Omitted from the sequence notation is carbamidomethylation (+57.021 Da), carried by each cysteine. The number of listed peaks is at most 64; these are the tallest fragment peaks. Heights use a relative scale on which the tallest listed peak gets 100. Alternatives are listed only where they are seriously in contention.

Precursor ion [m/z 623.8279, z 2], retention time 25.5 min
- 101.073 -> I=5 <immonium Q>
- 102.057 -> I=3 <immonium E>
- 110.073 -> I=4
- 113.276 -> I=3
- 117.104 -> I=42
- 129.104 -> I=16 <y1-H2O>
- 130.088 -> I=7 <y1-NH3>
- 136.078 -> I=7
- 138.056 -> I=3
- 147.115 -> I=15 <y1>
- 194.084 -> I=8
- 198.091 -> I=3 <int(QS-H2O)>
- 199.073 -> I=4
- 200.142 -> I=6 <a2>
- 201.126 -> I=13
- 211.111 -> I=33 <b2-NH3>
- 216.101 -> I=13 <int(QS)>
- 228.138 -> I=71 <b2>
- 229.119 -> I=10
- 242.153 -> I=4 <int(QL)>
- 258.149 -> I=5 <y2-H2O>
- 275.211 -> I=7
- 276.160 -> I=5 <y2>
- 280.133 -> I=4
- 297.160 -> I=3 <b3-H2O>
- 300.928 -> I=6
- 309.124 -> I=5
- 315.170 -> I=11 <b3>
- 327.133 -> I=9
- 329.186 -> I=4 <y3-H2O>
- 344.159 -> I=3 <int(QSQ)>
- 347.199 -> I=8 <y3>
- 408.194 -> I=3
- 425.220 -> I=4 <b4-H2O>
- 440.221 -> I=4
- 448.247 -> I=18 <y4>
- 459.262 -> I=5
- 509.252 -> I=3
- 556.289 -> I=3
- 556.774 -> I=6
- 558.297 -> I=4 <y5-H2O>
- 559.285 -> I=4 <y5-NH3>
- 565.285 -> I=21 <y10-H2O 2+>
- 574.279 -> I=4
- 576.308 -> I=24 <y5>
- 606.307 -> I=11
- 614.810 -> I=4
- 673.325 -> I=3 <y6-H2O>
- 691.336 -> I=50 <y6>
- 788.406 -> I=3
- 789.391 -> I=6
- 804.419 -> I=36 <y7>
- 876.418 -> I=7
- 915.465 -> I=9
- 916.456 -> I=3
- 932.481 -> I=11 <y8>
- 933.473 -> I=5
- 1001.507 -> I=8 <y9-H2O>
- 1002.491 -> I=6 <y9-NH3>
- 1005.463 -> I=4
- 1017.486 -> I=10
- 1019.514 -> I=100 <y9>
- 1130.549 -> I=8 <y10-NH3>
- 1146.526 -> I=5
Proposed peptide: VQSQLDQTAEK (99%)
Mods: none | Formula: C51H87N15O21 | Precursor error: +17.0 ppm | Matched intensity: 70% | Source protein: Glycerol dehydrogenase (RAK27_13715, A0AAW9K559) | Residues: 44-54 | Species: Carnobacterium maltaromaticum | Precursor neutral mass: 1245.641 Da

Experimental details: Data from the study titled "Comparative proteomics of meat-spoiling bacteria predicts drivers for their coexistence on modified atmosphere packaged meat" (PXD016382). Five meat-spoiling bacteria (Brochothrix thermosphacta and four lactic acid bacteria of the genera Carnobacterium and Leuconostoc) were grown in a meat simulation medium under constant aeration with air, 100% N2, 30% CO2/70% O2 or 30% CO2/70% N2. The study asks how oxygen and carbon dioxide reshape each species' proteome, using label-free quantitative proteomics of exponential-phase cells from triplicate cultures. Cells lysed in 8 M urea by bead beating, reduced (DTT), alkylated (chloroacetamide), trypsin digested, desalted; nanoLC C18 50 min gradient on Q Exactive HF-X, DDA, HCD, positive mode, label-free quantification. Recorded for this sample: material: bacterial cells; medium: meat simulation medium; time: exponential growth phase. The digesting enzyme was trypsin. The mass spectrometer used was Q Exactive HF-X, with HCD as the fragmentation method.